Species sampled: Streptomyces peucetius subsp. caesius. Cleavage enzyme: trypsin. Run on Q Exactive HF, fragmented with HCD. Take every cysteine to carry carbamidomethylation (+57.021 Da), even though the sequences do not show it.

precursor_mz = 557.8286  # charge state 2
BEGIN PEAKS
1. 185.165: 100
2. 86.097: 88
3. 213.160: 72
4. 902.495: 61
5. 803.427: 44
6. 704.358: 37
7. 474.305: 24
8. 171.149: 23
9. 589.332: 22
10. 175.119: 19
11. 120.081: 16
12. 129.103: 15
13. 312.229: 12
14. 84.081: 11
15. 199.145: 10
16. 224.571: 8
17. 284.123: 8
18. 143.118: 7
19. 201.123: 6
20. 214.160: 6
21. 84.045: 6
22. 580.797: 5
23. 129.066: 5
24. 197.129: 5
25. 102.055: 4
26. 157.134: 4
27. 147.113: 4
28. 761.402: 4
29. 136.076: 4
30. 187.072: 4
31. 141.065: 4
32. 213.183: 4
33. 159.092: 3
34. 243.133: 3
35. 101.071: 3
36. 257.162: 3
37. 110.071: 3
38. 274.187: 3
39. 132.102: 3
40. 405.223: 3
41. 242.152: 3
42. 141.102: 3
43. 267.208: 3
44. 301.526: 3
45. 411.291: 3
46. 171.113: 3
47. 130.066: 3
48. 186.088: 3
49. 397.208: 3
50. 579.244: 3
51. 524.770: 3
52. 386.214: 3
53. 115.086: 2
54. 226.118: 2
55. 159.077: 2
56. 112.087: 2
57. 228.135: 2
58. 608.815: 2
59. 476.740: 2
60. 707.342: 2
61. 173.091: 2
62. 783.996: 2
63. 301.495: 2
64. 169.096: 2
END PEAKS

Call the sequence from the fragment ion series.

Precursor (2+) at m/z 557.8286: neutral mass 1113.643 Da.

y series | from C-terminus | start H2O + H+ (19.018):
y1 175.119: +156.101 = R
y2 274.187: +99.068 = V
y4 474.305: +200.118 = perhaps L/I + S, or T + V (order unknown)
y5 589.332: +115.027 = D
y6 704.358: +115.026 = D
y7 803.427: +99.069 = V
y8 902.495: +99.068 = V
Taking the last y ion from MH+ leaves 212.15 = perhaps L/I + V (order unknown)

b series, N-terminal residue first, counted from a proton (1.007):
b2 213.160: +212.153 = perhaps L/I + V (order unknown)
b3 312.229: +99.069 = V

Partial sequence: [212.153]VVDD[200.118]VR.

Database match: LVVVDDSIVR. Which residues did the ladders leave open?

212.153: LV, 212.152 by calculation
200.118: SI, 200.116 by calculation
The whole peptide comes to 1113.639 Da, against 1113.643 measured.

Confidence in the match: almost certain
Identified fragments:
ion	m/z
immonium L/I	86.097
immonium R-NH3	112.087
internal VV-CO	171.149
y1	175.119
a2	185.165
internal VV	199.145
internal SI	201.123
b2	213.160
y2-NH3	257.162
y2	274.187
b3	312.229
y4	474.305
y5	589.332
y6	704.358
y7	803.427
y8	902.495